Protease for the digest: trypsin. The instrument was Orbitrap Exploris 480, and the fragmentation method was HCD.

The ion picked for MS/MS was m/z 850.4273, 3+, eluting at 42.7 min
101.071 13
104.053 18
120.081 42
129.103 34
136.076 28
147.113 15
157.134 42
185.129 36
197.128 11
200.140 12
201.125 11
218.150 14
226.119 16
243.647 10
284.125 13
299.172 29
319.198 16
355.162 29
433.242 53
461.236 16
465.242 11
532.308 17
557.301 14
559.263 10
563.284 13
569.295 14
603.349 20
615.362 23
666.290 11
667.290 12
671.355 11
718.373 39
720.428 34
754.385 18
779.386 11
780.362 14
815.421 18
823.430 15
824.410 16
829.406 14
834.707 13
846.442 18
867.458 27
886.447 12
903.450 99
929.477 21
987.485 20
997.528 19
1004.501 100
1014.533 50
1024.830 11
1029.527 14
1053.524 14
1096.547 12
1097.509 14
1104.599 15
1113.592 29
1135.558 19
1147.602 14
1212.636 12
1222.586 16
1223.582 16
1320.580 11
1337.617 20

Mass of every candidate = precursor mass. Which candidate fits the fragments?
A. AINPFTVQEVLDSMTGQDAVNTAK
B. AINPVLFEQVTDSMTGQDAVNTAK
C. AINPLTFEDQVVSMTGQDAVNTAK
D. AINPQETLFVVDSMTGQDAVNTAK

Answer: D

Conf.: high, 99%
Labelled peaks: imm Q = 101.071, imm M = 104.053, imm F = 120.081, y1-H2O = 129.103, y1 = 147.113, a2 = 157.134, b2 = 185.129, y2-H2O = 200.140, y2-NH3 = 201.125, y2 = 218.150, int PQ = 226.119, b3 = 299.172, y3 = 319.198, int PQE = 355.162, y4 = 433.242, y5 = 532.308, y11-H2O²⁺ = 559.263, int PQETL = 569.295, y6 = 603.349, y7 = 718.373, b7 = 754.385, y8-NH3 = 829.406, y8 = 846.442, b8 = 867.458, y9 = 903.450, y10-NH3 = 987.485, y10 = 1004.501, b9 = 1014.533, b10 = 1113.592, y11 = 1135.558, y12 = 1222.586, y12 iso1 = 1223.582, y13-NH3 = 1320.580, y13 = 1337.617